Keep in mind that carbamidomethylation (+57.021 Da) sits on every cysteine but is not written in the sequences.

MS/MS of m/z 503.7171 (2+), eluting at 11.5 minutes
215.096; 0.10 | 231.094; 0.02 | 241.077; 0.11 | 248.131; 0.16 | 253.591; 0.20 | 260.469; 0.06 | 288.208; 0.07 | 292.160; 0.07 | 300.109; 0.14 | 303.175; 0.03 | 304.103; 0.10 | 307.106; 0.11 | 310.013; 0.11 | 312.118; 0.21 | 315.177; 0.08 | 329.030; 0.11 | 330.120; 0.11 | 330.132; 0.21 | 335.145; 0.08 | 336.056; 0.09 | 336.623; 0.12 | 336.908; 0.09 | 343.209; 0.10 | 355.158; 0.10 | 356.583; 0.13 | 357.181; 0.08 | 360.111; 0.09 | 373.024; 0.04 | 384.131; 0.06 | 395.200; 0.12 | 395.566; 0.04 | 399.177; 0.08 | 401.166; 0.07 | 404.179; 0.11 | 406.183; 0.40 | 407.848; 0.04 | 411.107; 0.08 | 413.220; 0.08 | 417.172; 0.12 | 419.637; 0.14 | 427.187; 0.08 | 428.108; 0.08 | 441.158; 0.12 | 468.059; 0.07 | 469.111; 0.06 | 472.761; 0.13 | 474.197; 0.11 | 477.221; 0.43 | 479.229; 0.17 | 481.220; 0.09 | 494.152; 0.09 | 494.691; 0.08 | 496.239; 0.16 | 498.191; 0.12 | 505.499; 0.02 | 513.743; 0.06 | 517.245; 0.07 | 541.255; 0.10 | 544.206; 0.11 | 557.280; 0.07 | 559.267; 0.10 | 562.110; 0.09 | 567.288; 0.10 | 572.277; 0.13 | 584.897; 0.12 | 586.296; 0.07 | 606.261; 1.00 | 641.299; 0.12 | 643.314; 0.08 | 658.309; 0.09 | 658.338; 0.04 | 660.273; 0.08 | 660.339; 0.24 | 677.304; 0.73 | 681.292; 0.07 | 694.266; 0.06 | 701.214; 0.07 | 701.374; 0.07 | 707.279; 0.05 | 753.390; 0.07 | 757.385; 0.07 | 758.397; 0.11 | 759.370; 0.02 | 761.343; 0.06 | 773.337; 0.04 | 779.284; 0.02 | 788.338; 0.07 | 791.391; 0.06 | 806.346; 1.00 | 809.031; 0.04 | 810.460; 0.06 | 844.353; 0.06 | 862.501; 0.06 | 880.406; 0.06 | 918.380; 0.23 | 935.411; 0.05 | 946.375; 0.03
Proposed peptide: AEEAEAACR [0.99]
Modifications: only the fixed ones; Error: +1.1 ppm; Share of listed intensity explained: 38%; Species: Caulobacter vibrioides; Precursor neutral mass: 1005.420 Da
Interpreted peaks: [(312.118, "b3-H2O+"), (330.132, "b3+"), (335.145, "y2+"), (401.166, "b4+"), (406.183, "y3+"), (477.221, "y4+"), (606.261, "y5+"), (660.273, "y6-NH3+"), (677.304, "y6+"), (788.338, "y7-H2O+"), (806.346, "y7+"), (918.380, "y8-NH3+")]

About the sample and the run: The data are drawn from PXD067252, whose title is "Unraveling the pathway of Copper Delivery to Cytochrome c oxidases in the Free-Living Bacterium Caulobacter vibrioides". Taxonomy: Caulobacter vibrioides NA1000. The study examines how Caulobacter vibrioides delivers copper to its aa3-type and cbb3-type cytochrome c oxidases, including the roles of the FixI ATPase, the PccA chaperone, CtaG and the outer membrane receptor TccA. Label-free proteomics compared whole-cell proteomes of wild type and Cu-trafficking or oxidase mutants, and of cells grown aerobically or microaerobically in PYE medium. Conditions of this sample: strain: NA1000; material: whole cells. Proteolysis: trypsin. MS instrument: timsTOF Pro.